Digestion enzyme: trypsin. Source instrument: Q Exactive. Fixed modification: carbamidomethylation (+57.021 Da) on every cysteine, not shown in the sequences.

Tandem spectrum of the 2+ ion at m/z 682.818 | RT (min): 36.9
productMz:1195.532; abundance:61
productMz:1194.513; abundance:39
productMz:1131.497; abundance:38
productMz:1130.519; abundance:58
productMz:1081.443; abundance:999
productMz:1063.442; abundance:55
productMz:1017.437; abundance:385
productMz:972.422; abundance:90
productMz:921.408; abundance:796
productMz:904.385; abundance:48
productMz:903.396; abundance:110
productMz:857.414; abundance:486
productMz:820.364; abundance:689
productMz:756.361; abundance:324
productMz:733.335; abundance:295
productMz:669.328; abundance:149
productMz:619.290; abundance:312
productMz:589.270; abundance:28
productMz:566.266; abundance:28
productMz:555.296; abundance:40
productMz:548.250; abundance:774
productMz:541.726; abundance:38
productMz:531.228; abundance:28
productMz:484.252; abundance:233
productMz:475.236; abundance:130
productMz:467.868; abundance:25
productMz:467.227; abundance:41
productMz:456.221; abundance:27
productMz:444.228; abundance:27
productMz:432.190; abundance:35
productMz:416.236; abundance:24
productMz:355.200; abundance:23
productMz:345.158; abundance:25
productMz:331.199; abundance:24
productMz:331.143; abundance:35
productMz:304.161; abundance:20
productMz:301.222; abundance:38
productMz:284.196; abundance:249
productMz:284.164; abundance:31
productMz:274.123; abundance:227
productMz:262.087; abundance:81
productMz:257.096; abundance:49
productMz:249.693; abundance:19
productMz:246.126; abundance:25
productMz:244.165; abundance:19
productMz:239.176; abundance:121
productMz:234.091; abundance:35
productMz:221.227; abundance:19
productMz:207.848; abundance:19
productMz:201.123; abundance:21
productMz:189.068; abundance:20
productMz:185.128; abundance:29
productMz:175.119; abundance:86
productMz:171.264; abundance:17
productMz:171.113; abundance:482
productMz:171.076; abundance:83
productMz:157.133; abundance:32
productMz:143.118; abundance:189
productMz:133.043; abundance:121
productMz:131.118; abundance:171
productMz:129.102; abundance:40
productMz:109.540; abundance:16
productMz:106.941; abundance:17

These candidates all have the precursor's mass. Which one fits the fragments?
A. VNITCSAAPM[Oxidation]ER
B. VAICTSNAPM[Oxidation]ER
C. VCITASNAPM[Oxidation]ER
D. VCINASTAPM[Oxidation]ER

B, peptide VAICTSNAPM[Oxidation]ER. Count the b and y ions that match: 4 for A, 12 for B, 6 for C and 4 for D.

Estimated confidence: 99%
Ions assigned:
m/z 175.119: y1
m/z 304.161: y2
m/z 548.250: y4
m/z 619.290: y5
m/z 733.335: y6
m/z 820.364: y7
m/z 921.408: y8
m/z 1081.443: y9
m/z 1194.513: y10
m/z 171.113: b2
m/z 284.196: b3
m/z 444.228: b4
m/z 484.252: y4-CH4SO
m/z 531.228: y4-NH3
m/z 669.328: y6-CH4SO
m/z 756.361: y7-CH4SO
m/z 857.414: y8-CH4SO
m/z 903.396: y8-H2O
m/z 904.385: y8-NH3
m/z 1017.437: y9-CH4SO
m/z 1063.442: y9-H2O
m/z 1130.519: y10-CH4SO
m/z 143.118: a2
m/z 416.236: a4
m/z 157.133: AI-CO internal
m/z 185.128: AI internal
m/z 234.091: CT-CO internal
m/z 246.126: IC-CO internal
m/z 262.087: CT internal
m/z 274.123: IC internal
m/z 345.158: AIC internal
m/z 133.043: Imm-C(cam)